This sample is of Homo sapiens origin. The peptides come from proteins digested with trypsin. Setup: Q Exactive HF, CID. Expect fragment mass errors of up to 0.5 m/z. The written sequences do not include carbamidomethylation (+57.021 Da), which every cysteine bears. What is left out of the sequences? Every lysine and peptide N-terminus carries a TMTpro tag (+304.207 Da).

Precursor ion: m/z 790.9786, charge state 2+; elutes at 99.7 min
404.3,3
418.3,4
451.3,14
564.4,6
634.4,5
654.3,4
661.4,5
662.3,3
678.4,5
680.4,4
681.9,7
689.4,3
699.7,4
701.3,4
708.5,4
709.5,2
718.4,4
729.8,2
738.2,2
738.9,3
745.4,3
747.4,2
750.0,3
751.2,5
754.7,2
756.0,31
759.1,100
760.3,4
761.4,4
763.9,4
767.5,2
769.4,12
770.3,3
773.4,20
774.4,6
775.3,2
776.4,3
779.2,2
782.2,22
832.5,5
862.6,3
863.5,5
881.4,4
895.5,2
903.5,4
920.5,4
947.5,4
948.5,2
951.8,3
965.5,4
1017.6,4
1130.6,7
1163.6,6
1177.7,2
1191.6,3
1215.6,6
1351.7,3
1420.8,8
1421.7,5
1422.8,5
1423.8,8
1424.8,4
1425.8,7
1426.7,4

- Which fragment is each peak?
  451.3	y1+
564.4	y2+
678.4	y3+
920.5	y5+
1163.6	y7+
418.3	b1+
1017.6	b6+
1130.6	b7+
782.2	p-H2O++

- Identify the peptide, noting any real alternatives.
  INEIENLK, probability 98%

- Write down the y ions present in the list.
  y1, y2, y3, y5 and y7.

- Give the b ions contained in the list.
  b1, b6 and b7.